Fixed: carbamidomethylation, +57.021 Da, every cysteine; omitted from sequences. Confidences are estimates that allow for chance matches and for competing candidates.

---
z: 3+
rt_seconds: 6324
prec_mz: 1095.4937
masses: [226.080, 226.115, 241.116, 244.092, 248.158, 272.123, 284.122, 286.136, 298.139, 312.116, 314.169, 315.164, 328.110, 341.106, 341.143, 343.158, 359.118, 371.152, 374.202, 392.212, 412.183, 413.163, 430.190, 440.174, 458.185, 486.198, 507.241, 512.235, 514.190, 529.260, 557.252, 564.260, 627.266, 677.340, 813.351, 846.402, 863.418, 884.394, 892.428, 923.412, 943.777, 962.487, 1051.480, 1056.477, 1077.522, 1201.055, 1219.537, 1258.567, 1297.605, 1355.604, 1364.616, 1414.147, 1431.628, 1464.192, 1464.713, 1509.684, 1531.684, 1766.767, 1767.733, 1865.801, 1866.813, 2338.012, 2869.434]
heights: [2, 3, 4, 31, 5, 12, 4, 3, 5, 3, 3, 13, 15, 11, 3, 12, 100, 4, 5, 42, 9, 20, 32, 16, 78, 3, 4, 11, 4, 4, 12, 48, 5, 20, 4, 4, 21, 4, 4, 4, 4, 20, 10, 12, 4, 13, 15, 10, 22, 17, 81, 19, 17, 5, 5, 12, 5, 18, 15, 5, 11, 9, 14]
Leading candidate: DAGDVVPDDWLW[+15.9949]ARYPDGYDVWLGDGSTK (confidence 0.65)
Neutral mass: 3283.459 Da
Marked peaks: 226.080 b3-H2O; 244.092 b3; 248.158 y2; 272.123 GDV internal; 286.136 LGD internal; 314.169 DVV internal; 328.110 PDD internal; 341.106 b4-H2O; 343.158 AGDV internal; 359.118 b4; 374.202 y4-H2O; 392.212 y4; 430.190 a5; 440.174 b5-H2O; 458.185 b5; 507.241 y5; 514.190 PDDW internal; 529.260 a6; 557.252 b6; 564.260 y6; 677.340 y7; 846.402 y8-NH3; 863.418 y8; 962.487 y9; 1051.480 y18++; 1077.522 y10; 1201.055 y20++; 1258.567 y21++; 1297.605 y12; 1355.604 y23-H2O++; 1364.616 y23++; 1414.147 y24++; 1509.684 y14

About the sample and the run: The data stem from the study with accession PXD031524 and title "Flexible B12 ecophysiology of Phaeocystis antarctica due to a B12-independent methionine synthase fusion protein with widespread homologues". The biological material was derived from Phaeocystis antarctica. Proteins were subjected to digestion with trypsin. MS used: Q Exactive.